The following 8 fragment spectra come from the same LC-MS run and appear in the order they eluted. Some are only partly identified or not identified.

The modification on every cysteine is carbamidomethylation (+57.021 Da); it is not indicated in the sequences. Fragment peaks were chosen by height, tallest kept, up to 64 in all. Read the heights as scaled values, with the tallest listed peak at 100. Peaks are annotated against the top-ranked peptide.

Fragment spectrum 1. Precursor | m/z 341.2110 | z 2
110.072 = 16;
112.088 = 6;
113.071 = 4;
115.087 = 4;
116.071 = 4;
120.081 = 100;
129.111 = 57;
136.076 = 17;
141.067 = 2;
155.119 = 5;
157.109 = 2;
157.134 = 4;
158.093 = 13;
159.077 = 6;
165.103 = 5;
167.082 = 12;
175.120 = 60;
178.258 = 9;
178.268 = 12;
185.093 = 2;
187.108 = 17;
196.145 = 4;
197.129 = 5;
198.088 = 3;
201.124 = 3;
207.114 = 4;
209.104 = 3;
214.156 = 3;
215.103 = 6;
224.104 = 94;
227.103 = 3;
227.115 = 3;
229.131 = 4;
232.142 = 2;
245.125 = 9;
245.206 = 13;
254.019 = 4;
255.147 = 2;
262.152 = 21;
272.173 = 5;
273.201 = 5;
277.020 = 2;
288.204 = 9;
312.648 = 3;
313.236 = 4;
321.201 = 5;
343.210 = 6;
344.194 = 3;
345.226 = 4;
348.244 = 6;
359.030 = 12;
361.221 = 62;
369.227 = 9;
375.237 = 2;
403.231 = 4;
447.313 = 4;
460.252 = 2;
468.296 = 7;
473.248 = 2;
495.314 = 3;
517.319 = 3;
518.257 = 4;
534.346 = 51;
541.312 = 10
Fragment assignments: none
Best hit: unidentified

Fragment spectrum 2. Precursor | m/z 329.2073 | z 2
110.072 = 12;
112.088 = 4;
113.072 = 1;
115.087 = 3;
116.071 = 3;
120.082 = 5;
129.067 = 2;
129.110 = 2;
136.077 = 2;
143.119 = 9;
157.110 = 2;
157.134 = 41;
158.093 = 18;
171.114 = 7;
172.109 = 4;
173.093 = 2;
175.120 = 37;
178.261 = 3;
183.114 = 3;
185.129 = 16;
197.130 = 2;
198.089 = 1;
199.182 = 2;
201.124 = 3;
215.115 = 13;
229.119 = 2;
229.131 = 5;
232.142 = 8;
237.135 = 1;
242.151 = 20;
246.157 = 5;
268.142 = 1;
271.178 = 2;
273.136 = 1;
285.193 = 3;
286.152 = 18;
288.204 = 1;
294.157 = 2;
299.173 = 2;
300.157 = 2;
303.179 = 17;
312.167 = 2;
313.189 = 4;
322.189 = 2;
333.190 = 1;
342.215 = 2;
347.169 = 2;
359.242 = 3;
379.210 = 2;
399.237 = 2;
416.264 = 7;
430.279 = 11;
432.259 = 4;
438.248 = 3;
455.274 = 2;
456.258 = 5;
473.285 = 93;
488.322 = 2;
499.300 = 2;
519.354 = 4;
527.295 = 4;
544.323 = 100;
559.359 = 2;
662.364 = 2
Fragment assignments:
y1 +R: 175.12
y2 +G: 232.14
y3 +A: 303.18
y4 +L: 416.26
y5 +G: 473.29
y6 +A: 544.32
b2 +IA: 185.13
b3 +G: 242.15
y1-H2O: 157.11
y1-NH3: 158.09
y2-NH3: 215.12
y3-NH3: 286.15
y4-NH3: 399.24
y5-NH3: 456.26
y6-NH3: 527.30
a2: 157.13
internal AG: 129.07
internal GL-CO: 143.12
internal GL: 171.11
internal GLAG: 299.17
internal AGLA: 313.19
immonium R-NH3: 112.09
Best hit: IAGLAGR
Confidence: highly likely
Lower-ranked matches: none in contention
Theoretical neutral mass: 656.3970 Da
Error: +4.7 ppm
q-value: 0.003

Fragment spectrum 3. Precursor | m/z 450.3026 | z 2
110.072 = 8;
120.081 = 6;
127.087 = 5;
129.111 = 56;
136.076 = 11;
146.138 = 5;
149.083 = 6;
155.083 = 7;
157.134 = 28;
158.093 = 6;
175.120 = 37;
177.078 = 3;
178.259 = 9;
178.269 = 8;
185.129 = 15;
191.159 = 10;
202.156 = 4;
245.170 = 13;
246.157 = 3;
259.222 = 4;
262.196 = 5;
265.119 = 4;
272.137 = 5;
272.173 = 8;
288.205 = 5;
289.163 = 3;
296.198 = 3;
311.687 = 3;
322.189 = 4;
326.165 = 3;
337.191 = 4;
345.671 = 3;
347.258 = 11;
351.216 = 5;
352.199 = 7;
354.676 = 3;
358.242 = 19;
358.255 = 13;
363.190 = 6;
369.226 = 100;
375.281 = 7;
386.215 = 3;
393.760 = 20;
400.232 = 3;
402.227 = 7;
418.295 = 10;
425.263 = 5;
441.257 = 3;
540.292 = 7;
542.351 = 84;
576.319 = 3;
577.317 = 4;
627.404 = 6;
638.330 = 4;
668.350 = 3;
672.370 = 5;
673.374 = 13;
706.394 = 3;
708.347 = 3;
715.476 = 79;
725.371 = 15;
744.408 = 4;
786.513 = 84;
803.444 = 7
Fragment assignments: none
Best hit: no confident match

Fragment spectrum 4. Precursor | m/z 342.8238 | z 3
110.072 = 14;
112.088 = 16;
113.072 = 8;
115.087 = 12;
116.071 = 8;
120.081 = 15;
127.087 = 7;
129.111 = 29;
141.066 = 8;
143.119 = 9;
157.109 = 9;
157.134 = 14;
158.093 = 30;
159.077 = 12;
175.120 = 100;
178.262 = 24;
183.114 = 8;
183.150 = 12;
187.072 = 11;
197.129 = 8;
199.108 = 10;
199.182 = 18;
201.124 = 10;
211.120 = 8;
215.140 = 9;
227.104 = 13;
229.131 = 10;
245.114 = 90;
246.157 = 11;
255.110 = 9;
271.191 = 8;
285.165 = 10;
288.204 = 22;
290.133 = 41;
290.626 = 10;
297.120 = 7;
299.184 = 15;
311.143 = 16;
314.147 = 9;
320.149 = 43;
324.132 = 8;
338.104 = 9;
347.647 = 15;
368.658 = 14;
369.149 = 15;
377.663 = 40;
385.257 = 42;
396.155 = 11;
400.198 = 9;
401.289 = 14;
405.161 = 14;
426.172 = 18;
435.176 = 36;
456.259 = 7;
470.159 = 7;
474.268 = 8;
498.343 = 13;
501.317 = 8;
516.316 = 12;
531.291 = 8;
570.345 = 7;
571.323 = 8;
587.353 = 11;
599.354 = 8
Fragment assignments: none
Best hit: not identified

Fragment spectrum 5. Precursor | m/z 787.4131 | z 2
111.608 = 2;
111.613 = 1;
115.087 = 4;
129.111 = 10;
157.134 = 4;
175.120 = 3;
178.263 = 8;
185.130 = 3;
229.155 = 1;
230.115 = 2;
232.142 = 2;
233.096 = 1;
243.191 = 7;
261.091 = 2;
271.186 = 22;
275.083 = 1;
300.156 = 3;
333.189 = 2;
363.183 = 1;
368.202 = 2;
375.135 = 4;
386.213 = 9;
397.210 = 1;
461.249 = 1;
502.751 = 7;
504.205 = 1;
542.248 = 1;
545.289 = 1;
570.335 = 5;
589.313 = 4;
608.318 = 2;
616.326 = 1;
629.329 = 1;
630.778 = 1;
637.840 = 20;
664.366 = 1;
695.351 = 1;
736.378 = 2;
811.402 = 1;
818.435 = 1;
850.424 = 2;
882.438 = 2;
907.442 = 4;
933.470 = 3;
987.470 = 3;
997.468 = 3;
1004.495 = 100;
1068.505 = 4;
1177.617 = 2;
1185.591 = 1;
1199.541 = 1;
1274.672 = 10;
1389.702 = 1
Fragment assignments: none
Best hit: unassigned

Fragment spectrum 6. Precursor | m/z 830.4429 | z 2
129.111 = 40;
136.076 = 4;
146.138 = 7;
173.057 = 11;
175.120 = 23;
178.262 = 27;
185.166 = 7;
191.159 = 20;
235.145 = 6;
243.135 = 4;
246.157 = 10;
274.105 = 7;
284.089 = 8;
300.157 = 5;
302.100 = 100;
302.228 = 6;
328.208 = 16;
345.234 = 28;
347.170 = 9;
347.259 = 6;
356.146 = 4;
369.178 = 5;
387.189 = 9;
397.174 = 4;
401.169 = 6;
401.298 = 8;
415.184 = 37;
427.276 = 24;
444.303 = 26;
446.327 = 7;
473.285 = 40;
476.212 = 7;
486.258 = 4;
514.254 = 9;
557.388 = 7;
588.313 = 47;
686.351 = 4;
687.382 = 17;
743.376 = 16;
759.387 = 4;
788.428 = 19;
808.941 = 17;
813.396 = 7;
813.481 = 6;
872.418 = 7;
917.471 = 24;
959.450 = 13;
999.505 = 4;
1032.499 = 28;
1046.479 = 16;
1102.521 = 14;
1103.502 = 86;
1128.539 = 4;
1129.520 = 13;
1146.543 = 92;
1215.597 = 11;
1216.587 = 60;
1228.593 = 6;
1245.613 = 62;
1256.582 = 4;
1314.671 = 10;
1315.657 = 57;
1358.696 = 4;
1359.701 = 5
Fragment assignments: none
Best hit: no reliable match
Part of the spectrum fits: DGEIVNDETVDQVAR [z=2] - b2 173.06, y1 175.12, y2 246.16, b3 302.10, b4 415.18, y4 473.29, b5 514.25, y5 588.31, y6 687.38, y7 788.43, y8 917.47, y9 1032.50, y10 1146.54, y11 1245.61, y12 1358.70

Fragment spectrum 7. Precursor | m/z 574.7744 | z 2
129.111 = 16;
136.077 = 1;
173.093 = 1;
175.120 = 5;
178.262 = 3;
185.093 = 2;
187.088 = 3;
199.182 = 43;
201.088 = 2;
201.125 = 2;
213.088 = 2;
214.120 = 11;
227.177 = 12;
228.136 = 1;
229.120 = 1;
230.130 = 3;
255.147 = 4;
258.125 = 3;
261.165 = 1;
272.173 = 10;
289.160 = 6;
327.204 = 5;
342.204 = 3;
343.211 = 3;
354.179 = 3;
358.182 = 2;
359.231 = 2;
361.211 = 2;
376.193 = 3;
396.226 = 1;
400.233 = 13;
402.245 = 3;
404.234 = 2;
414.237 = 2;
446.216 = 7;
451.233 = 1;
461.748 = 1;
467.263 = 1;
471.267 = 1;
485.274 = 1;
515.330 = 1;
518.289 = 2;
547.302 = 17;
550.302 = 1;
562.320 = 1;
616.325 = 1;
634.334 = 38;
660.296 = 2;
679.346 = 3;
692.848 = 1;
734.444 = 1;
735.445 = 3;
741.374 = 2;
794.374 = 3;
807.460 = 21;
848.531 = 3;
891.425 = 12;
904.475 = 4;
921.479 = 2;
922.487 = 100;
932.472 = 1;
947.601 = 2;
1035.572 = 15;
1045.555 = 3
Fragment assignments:
y1 +R: 175.12
y3 +FE: 451.23
y4 +V: 550.30
y5 +E: 679.35
y6 +D: 794.37
y7 +P: 891.43
y7++: 446.22
b2 +AW: 258.13
a2: 230.13
Best hit: AWPDEVFER
Confidence: highly likely
Lower-ranked matches: none in contention
Theoretical neutral mass: 1147.5298 Da
Error: +3.8 ppm
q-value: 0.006

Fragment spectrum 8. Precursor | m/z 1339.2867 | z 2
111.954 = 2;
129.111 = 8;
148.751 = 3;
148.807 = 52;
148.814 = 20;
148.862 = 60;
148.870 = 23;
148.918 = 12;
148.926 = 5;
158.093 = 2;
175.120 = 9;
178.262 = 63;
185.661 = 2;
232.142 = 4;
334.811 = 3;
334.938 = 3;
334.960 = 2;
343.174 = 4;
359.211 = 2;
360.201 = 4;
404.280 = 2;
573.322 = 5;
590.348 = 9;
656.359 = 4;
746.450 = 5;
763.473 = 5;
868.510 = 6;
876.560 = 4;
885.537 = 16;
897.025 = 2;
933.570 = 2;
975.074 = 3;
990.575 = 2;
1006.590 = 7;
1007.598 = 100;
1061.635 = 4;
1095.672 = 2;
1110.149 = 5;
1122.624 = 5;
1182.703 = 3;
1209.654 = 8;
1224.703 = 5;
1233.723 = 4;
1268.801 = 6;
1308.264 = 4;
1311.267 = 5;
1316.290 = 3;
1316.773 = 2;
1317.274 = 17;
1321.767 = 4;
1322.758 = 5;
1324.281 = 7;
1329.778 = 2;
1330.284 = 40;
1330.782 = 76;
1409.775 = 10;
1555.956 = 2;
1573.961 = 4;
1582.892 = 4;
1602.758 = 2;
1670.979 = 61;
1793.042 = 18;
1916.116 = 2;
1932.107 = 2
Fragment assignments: none
Best hit: no confident match

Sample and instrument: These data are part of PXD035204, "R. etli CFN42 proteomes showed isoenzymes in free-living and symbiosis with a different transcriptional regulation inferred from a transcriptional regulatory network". Derived from Rhizobium etli CFN 42. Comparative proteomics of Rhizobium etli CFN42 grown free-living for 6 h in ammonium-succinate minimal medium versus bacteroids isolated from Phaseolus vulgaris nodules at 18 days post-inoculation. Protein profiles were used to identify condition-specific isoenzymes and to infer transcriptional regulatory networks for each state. Sample details: strain: CFN42; material: bacteroids from root nodules; setting: symbiosis with Phaseolus vulgaris; time: 18 days post-inoculation. Enzymatic digestion was performed using trypsin. Fragmentation was carried out by HCD, with LTQ as the instrument.